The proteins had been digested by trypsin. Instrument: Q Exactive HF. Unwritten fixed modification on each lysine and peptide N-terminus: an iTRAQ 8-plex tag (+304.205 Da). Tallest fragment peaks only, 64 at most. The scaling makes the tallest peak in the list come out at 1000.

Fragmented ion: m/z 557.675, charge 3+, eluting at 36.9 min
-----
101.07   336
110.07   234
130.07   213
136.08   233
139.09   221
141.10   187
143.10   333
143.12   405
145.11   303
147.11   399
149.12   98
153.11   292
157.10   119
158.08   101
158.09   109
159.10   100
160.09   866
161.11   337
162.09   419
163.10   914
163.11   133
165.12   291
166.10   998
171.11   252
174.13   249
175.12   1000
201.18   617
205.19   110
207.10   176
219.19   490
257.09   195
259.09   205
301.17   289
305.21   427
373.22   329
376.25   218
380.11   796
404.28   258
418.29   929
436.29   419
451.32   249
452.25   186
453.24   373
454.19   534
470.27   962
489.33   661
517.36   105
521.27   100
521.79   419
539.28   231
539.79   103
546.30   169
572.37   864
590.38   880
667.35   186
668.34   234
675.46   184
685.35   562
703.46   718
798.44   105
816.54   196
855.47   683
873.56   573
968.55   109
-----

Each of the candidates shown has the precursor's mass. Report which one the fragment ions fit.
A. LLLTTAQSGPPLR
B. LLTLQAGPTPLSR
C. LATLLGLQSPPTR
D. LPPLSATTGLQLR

C: LATLLGLQSPPTR.

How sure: 99%
What each peak is: 175.12 y1, 373.22 y3, 470.27 y4, 685.35 y6, 798.44 y7, 855.47 y8, 968.55 y9, 418.29 b1, 489.33 b2, 590.38 b3, 703.46 b4, 816.54 b5, 873.56 b6, 158.09 y1-NH3, 453.24 y4-NH3, 667.35 y6-H2O, 668.34 y6-NH3, 572.37 b3-H2O, 101.07 imm Q, 305.21 cleaved tag